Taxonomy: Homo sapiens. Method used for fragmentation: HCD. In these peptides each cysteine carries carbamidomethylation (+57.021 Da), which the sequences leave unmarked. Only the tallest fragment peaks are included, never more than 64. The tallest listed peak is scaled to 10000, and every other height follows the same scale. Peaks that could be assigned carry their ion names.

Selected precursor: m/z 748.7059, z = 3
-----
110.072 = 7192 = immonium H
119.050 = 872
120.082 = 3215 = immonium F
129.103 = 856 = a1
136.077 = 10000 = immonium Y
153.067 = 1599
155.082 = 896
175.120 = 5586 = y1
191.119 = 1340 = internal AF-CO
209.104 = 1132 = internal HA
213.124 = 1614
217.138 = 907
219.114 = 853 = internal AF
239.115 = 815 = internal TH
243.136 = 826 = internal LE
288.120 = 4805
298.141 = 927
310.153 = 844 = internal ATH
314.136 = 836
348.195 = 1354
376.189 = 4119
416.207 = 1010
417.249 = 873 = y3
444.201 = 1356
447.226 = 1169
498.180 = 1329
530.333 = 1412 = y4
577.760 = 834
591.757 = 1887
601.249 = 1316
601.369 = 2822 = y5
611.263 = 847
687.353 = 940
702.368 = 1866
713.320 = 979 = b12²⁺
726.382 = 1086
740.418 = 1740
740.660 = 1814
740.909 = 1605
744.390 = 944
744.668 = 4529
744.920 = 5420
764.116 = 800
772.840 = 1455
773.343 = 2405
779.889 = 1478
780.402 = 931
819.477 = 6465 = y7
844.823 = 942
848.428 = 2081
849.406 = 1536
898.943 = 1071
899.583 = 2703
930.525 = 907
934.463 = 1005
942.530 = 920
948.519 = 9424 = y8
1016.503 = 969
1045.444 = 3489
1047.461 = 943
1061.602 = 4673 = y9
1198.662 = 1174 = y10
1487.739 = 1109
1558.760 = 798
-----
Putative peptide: [Carbamyl]-LYATHACGEHLEAFALLER
Estimated confidence: highly likely
Mods: carbamylation on the N-terminus
Matched intensity: 45%
Bonds covered: 8 of 18
Protein match: Tyrosine 3-monooxygenase (TH, P07101)
Protein positions: 273-291
Observed mass: 2243.096 Da
Stretches of unproven order: L1-E9, A13-F14, L17-E18